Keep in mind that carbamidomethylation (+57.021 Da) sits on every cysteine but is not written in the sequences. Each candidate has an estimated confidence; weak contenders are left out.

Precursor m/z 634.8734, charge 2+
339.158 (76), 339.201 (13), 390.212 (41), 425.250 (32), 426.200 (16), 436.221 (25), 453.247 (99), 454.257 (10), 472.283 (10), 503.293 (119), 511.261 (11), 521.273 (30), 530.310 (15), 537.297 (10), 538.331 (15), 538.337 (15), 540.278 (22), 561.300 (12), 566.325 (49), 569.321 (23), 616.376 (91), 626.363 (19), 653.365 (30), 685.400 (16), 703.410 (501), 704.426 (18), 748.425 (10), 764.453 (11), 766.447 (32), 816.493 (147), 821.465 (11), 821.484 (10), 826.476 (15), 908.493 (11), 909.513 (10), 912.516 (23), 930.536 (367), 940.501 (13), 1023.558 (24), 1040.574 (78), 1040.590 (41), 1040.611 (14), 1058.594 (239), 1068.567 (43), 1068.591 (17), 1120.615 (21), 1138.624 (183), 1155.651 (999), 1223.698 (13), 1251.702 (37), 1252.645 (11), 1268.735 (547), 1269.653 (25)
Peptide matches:
- IPQNISIITNR 0.99
Elemental formula: C55H97N17O17 | Precursor error: +5.8 ppm | Explained intensity: 86% | Backbone bonds with an ion: 8 of 10 | Observed mass: 1267.732 Da
Labelled peaks: 1155.651 y_10, 1268.735 parent, 703.410 y_6, 930.536 y_8, 1058.594 y_9, 1138.624 y_10-NH3, 816.493 y_7, 503.293 y_4, 453.247 b_4, 616.376 y_5, 566.325 b_5, 390.212 y_3, 1040.590 y_9-H2O, 425.250 a_4, 766.447 b_7, 653.365 b_6, 436.221 b_4-NH3, 569.321 y_10-H2O^2, 912.516 y_8-H2O, 540.278 internal PQNIS, 626.363 parent-NH3^2, 685.400 y_6-H2O, 538.337 a_5, 339.201 b_3, 748.425 b_7-H2O

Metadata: The sample was sourced from Chryseobacterium nematophagum. Experimental condition: material: culture supernatant (secreted proteins); time: overnight culture; extract: TCA precipitation. For digestion, trypsin was used. MS/MS acquired on timsTOF HT.